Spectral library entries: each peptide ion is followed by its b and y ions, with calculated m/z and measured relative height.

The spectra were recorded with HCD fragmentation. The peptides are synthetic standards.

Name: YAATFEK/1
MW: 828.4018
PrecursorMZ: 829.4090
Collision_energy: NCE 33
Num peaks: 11
147.11 38 y(1)
235.11 96 b(2)
276.16 51 y(2)
306.14 59 b(3)
407.19 39 b(4)
423.22 100 y(3)
524.27 75 y(4)
554.26 12 b(5)
595.31 57 y(5)
666.35 25 y(6)
683.30 8 b(6)

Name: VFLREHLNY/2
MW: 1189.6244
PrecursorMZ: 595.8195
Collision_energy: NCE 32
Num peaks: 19
182.08 10 y(1)
247.14 15 b(2)
296.12 20 y(2)
360.23 1 b(3)
391.72 50 b(6)^2
409.21 2 y(3)
448.26 21 b(7)^2
472.75 1 y(7)^2
505.28 47 b(8)^2
516.33 8 b(4)
546.29 8 y(8)^2
645.37 16 b(5)
675.31 1 y(5)
782.43 100 b(6)
831.41 7 y(6)
895.51 29 b(7)
944.49 24 y(7)
1009.56 4 b(8)
1091.56 10 y(8)

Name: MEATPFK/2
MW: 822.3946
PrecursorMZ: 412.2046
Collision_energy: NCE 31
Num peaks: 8
147.11 22 y(1)
261.09 24 b(2)
294.18 15 y(2)
332.13 4 b(3)
391.23 100 y(3)
492.28 15 y(4)
563.32 43 y(5)
692.36 68 y(6)

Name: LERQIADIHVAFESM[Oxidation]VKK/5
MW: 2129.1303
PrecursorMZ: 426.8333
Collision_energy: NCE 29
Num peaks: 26
147.11 48 y(1)
243.13 14 b(2)
264.15 11 b(4)^2
275.21 43 y(2)
304.68 61 y(5)^2
374.28 49 y(3)
397.88 42 y(10)^3
399.24 39 b(3)
413.72 11 b(7)^2
435.57 73 y(11)^3
478.25 38 y(8)^2
497.59 12 y(13)^3
521.31 12 y(4)
527.29 100 b(4)
527.78 32 y(9)^2
537.28 14 b(14)^3
538.80 20 b(9)^2
588.33 13 b(10)^2
596.31 53 y(10)^2
608.34 87 y(5)
623.85 33 b(11)^2
737.39 42 y(6)
761.90 12 b(13)^2
826.44 78 b(7)
884.45 17 y(7)
955.49 37 y(8)

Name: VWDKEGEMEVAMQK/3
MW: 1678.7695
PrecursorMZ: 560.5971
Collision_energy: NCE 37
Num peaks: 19
147.11 61 y(1)
275.17 64 y(2)
286.15 23 b(2)
358.17 15 b(6)^2
406.21 70 y(3)
477.25 100 y(4)
552.74 10 b(9)^2
576.32 63 y(5)
640.30 27 y(11)^2
697.82 10 y(12)^2
705.36 40 y(6)
715.34 7 b(6)
790.86 6 y(13)^2
836.40 31 y(7)
844.38 16 b(7)
965.44 6 y(8)
1022.46 47 y(9)
1104.47 9 b(9)
1151.51 37 y(10)

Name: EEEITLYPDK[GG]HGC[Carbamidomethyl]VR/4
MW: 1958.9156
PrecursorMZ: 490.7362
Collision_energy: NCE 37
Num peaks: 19
175.12 13 y(1)
259.09 11 b(2)
274.19 4 y(2)
314.65 9 y(5)^2
361.51 7 y(8)^3
388.14 11 b(3)
415.86 1 y(9)^3
434.22 6 y(3)
435.72 27 y(6)^2
491.24 50 y(4)
493.24 19 y(7)^2
501.22 3 b(4)
541.76 100 y(8)^2
602.27 4 b(5)
623.29 16 y(9)^2
628.30 40 y(5)
870.44 9 y(6)
985.46 11 y(7)
1082.52 6 y(8)

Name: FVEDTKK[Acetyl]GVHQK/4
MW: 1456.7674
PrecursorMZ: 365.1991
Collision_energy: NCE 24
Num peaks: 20
147.11 10 y(1)
206.62 8 y(3)^2
247.14 23 b(2)
275.17 6 y(2)
289.51 2 y(7)^3
323.19 100 y(8)^3
361.54 6 y(9)^3
369.72 25 y(6)^2
376.19 2 b(3)
404.55 12 y(10)^3
412.23 16 y(3)
433.76 18 y(7)^2
437.57 30 y(11)^3
484.29 24 y(8)^2
491.21 6 b(4)
511.30 2 y(4)
541.80 54 y(9)^2
568.32 10 y(5)
606.32 61 y(10)^2
738.43 7 y(6)

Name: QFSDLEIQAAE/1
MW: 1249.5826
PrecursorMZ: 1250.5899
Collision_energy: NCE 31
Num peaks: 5
276.13 37 b(2)
478.19 53 b(4)
591.28 55 b(5)
720.32 100 b(6)
833.40 57 b(7)

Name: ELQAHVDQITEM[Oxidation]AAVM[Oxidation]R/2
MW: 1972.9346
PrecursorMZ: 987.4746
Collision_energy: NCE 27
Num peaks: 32
175.12 17 y(1)
243.13 3 b(2)
322.15 21 y(2)
371.19 21 b(3)
421.22 17 y(3)
442.23 21 b(4)
492.26 14 y(4)
563.30 10 y(5)
579.29 83 b(5)
678.36 100 b(6)
710.33 21 y(6)
766.86 79 y(13)^2
793.38 45 b(7)
802.38 59 y(14)^2
839.38 10 y(7)
866.41 28 y(15)^2
921.44 28 b(8)
922.95 21 y(16)^2
940.42 52 y(8)
1034.53 48 b(9)
1053.51 24 y(9)
1135.57 7 b(10)
1181.57 31 y(10)
1264.62 14 b(11)
1296.59 86 y(11)
1395.66 48 y(12)
1411.65 10 b(12)
1482.69 7 b(13)
1532.72 24 y(13)
1553.73 10 b(14)
1603.76 10 y(14)
1652.79 10 b(15)

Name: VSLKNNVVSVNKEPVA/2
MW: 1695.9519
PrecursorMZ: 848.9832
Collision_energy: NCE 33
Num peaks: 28
187.11 13 b(2)
189.12 17 y(2)
286.18 100 y(3)
415.22 7 y(4)
428.29 5 b(4)
542.33 13 b(5)
543.31 8 y(5)
656.37 11 b(6)
657.36 33 y(6)
699.39 5 y(13)^2
706.40 19 b(13)^2
754.93 7 b(14)^2
755.44 26 b(7)
755.93 2 y(14)^2
756.43 12 y(7)
804.46 4 b(15)^2
843.46 9 y(8)
854.51 17 b(8)
941.54 7 b(9)
942.53 10 y(9)
1040.61 9 b(10)
1041.59 3 y(10)
1154.65 7 b(11)
1155.64 5 y(11)
1269.68 5 y(12)
1282.75 5 b(12)
1397.77 2 y(13)
1411.79 15 b(13)

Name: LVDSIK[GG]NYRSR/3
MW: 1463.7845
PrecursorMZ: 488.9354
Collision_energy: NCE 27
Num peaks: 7
213.16 6 b(2)
328.19 1 b(3)
469.25 3 y(6)^2
525.79 3 y(7)^2
569.31 15 y(8)^2
626.82 100 y(9)^2
676.36 26 y(10)^2

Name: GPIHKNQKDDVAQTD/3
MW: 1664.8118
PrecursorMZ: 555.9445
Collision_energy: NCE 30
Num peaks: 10
134.04 39 y(1)
155.08 18 b(2)
235.09 100 y(2)
268.17 4 b(3)
405.22 12 b(4)
567.29 15 b(10)^2
616.82 39 b(11)^2
652.34 84 b(12)^2
699.83 8 y(12)^2
716.37 87 b(13)^2

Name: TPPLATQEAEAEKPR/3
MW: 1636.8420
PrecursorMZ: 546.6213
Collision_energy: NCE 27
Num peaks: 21
199.11 15 b(2)
272.17 3 y(2)
296.16 1 b(3)
300.68 2 y(5)^2
400.27 3 y(3)
400.72 2 y(7)^2
409.24 1 b(4)
480.28 1 b(5)
529.31 2 y(4)
579.79 4 y(10)^2
600.35 5 y(5)
615.31 12 y(11)^2
671.85 8 y(12)^2
720.38 100 y(13)^2
729.39 4 y(6)
768.90 2 y(14)^2
800.43 3 y(7)
929.47 2 y(8)
1057.53 1 y(9)
1158.57 1 y(10)
1229.61 1 y(11)

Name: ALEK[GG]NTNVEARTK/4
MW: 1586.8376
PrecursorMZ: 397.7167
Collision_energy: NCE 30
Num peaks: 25
147.11 3 y(1)
185.13 24 b(2)
238.15 12 y(4)^2
248.16 3 y(2)
302.67 8 y(5)^2
314.17 2 b(3)
352.21 18 y(6)^2
404.26 5 y(3)
409.23 9 y(7)^2
425.57 2 y(10)^3
443.22 1 b(7)^2
459.75 7 y(8)^2
468.58 1 y(11)^3
475.30 57 y(4)
516.78 9 y(9)^2
556.31 2 b(4)
604.34 100 y(5)
637.84 4 y(10)^2
670.35 1 b(5)
702.37 2 y(11)^2
703.41 28 y(6)
771.40 1 b(6)
817.45 8 y(7)
918.50 2 y(8)
1032.54 2 y(9)